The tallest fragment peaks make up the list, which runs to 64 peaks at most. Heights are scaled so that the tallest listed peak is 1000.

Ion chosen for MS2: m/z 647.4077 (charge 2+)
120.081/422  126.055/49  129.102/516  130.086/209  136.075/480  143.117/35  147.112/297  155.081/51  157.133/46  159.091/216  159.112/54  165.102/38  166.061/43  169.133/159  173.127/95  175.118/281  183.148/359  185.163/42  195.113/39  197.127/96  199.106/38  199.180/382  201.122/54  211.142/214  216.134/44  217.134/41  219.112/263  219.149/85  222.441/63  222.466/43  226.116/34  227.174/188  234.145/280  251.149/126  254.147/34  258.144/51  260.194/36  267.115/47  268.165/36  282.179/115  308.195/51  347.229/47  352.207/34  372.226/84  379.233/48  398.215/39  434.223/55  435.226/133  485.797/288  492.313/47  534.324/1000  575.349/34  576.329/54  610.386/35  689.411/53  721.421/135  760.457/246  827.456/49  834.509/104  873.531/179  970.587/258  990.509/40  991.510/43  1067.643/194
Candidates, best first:
#1 ILPPLALTQISK (prob. 99%)
Mods: none
Formula: C61H108N14O16
Error: -4.6 ppm
Intensity explained: 60%
Backbone bonds with an ion: 9 of 11
Source protein: Predicted gene, 61617 (Gm61617, A0ABA7IXC7)
Location: 568-579
Species: Mus musculus
Neutral mass: 1292.801 Da
Fragment assignments: 129.102 (y1-H2O), 130.086 (y1-NH3), 147.112 (y1), 173.127 (internal-IS-CO), 183.148 (internal-LP-CO), 195.113 (internal-PP), 199.180 (a2), 201.122 (internal-IS), 211.142 (internal-LP), 216.134 (y2-H2O), 227.174 (b2), 234.145 (y2), 282.179 (internal-PLA), 308.195 (internal-LPP), 347.229 (y3), 372.226 (y7-NH3^2+), 379.233 (internal-PPLA), 485.797 (y9^2+), 492.313 (internal-PPLAL), 534.324 (y10^2+), 576.329 (y5), 689.411 (y6), 760.457 (y7), 873.531 (y8), 970.587 (y9), 1067.643 (y10)

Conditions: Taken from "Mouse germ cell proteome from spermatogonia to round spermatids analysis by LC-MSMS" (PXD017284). In terms of species, the sample is from Mus musculus. Experimental condition: material: male germ cells; fraction: fraction 5. Peptides were generated by digestion with trypsin. Instrument: Q Exactive HF; fragmentation: HCD.